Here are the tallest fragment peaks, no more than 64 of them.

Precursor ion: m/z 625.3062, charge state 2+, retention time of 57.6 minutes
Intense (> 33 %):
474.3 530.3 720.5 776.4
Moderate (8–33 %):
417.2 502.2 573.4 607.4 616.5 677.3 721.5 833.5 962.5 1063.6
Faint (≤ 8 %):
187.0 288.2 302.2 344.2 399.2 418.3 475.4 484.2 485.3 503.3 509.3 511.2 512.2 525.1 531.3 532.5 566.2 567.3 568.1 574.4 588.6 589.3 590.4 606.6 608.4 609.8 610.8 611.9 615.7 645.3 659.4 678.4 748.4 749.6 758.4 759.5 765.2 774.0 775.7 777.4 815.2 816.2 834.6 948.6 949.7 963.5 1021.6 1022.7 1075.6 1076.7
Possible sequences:
#1 DADDIFVGEIR (99%)
Calculated monoisotopic mass: 1248.5986 Da; Share of listed intensity explained: 86%; Cleavages seen: 8 of 10; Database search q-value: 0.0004; Order not shown by the fragments: D1-A2, G8-E9
Assigned peaks: 288.2 is y2; 302.2 is b3; 417.2 is b4; 418.3 is b4+i; 474.3 is y4; 475.4 is y4+i; 502.2 is a5; 512.2 is b5-H2O; 530.3 is b5; 531.3 is b5+i; 573.4 is y5; 574.4 is y5+i; 616.5 is parent-H2O^2; 659.4 is b6-H2O; 677.3 is b6; 678.4 is b6+i; 720.5 is y6; 721.5 is y6+i; 758.4 is b7-H2O; 759.5 is b7-H2O+i; 776.4 is b7; 777.4 is b7+i; 833.5 is b8 or y7; 948.6 is y8; 949.7 is y8+i; 962.5 is b9; 963.5 is b9+i; 1063.6 is y9; 1075.6 is b10; 1076.7 is b10+i

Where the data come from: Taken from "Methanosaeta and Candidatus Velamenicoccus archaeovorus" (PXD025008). Recorded for this sample: run type: fraction series; organism: Methanosaeta and Candidatus Velamenicoccus archaeovorus (enrichment culture); material: cells; medium: methanogenic medium with limonene as carbon source; fraction: gel slice 01. Enzyme: trypsin. The spectra come from LTQ Orbitrap Velos, and fragmentation was by CID. The fragment scans are low resolution (about ±0.5 m/z).